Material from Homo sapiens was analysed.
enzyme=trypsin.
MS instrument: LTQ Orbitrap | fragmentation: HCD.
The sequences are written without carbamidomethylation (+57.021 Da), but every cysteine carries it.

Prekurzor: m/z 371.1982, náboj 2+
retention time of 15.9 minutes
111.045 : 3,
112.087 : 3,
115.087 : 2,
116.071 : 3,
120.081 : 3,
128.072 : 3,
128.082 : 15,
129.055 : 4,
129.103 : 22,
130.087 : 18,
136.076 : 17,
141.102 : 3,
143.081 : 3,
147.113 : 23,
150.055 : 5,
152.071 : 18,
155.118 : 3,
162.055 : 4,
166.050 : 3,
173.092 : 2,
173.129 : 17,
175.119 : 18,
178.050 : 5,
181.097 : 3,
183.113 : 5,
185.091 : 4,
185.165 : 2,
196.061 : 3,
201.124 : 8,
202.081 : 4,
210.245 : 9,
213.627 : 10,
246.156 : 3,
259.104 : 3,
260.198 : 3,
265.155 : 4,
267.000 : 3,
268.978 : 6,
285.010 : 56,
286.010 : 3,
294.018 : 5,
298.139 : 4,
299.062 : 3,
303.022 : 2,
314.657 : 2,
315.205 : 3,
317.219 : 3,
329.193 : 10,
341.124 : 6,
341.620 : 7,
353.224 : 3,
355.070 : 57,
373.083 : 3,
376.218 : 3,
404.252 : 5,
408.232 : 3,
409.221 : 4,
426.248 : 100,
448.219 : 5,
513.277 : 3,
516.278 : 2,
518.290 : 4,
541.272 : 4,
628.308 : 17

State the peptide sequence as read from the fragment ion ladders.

The uncharged mass of the precursor at m/z 371.1982 (2+) is 740.382 Da.

y ions, from the C-terminus, starting at water plus a proton (19.018):
y1 175.119: +156.101 = R
y3 329.193: +154.074 = a gap (could be G + P, in either order)
y4 426.248: +97.055 = P
y5 541.272: +115.024 = D
y6 628.308: +87.036 = S
From the final y ion to the whole peptide (MH+): 113.08 = L/I

Combined: LSDP(154.074 Da)R. These steps give only the mass of each gap. Read L as L or I.

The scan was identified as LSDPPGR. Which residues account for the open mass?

PG accounts for the 154.074 gap (calc. 154.074).
Calculated mass 740.382 Da; observed 740.382 Da.

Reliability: near certain, 99%
Peaks accounted for: 112.087 immonium R-NH3, 173.129 a2, 175.119 y1, 183.113 b2-H2O, 201.124 b2, 213.627 y4^2, 298.139 b3-H2O, 314.657 y6^2, 329.193 y3, 409.221 y4-NH3, 426.248 y4, 541.272 y5, 628.308 y6